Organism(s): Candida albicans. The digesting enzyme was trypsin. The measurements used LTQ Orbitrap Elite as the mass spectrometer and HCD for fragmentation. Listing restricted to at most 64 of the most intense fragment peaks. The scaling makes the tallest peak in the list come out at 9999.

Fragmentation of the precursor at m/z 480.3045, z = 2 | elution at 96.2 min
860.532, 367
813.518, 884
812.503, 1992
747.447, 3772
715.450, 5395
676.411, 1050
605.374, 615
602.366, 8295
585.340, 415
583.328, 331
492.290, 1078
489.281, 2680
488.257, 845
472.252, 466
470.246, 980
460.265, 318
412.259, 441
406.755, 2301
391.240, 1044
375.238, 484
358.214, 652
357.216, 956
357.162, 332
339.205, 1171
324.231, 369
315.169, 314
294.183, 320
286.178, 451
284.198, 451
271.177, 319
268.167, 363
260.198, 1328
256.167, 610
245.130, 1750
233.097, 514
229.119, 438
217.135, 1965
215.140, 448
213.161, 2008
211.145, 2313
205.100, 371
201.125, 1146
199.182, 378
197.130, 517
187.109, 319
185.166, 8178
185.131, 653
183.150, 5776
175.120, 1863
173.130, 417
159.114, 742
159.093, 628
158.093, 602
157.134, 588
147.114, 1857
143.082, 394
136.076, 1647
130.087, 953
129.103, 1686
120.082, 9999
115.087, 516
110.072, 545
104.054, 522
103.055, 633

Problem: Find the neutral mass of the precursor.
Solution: 958.594 Da [(m/z − 1.00728) × 2].

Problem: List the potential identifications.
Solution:
1. VIAALTMLK [99%]

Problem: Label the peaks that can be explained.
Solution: 185.166 a2; 747.447 y7; 213.161 b2; 147.114 y1; 129.103 y1-18; 260.198 y2; 492.290 y4; 676.411 y6; 391.240 y3; 357.216 int AALT; 130.087 y1-17; 605.374 y5; 256.167 int IAA; 104.054 imm. M; 284.198 b3; 286.178 int ALT; 860.532 y8; 268.167 int ALT-18; 294.183 y5-18(2+)
Apparently also in the isolation window: FPILNSLR/2 at m/z 480.29, with 175.120 y1; 245.130 b2; 358.214 b3; 375.238 y3; 489.281 y4; 585.340 b5; 602.366 y5; 715.450 y6; 812.503 y7